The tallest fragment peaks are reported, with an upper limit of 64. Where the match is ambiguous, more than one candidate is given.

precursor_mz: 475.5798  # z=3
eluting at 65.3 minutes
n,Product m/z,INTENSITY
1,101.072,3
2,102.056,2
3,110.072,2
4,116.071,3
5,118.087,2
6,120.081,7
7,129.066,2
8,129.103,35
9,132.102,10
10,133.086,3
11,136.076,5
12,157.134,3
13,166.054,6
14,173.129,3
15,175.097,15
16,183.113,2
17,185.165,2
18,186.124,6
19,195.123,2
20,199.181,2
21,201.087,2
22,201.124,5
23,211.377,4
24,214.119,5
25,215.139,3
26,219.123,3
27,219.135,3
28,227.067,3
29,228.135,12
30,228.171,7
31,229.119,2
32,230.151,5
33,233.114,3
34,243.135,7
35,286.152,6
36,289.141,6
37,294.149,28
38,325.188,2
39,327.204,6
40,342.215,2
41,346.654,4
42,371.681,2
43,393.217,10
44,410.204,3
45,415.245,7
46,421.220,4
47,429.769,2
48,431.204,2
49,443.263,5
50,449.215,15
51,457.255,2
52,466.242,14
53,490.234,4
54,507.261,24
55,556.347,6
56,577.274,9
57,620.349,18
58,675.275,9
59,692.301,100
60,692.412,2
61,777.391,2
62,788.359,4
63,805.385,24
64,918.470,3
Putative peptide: REYQDLLNVKM[Oxidation]
Chance of being right: 0.99
Chemical formula: C61H101N17O20S
Bonds covered: 9 of 10
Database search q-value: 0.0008
Precursor neutral mass: 1423.718 Da
Stretches of unproven order: R1-E2
Interpreted peaks: imm Q = 101.072; imm E = 102.056; imm Y = 136.076; y1+ = 166.054; NV-CO internal = 186.124; DL-CO internal = 201.124; NV internal = 214.119; LN internal = 228.135; VK internal = 228.171; DL internal = 229.119; y2-CH4SO+ = 230.151; b2+ = 286.152; b4++ = 289.141; y2+ = 294.149; LNV internal = 327.204; NVK internal = 342.215; b5++ = 346.654; y3+ = 393.217; a3+ = 421.220; b3-H2O+ = 431.204; y4-CH4SO+ = 443.263; b3+ = 449.215; y4-NH3+ = 490.234; y4+ = 507.261; y5-CH4SO+ = 556.347; b4+ = 577.274; y5+ = 620.349; b5-NH3+ = 675.275; b5+ = 692.301; a6+ = 777.391; b6-NH3+ = 788.359; b6+ = 805.385; b7+ = 918.470

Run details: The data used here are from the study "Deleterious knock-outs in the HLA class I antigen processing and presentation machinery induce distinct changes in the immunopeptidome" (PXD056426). Sample source (organism): Homo sapiens. Experimental condition: strain: HAP1; material: cultured cells; extract: HLA class I immunopeptides (W6/32 immunoprecipitation). The peptides were analyzed without enzymatic digestion. The measurements used Q Exactive HF as the mass spectrometer and HCD for fragmentation.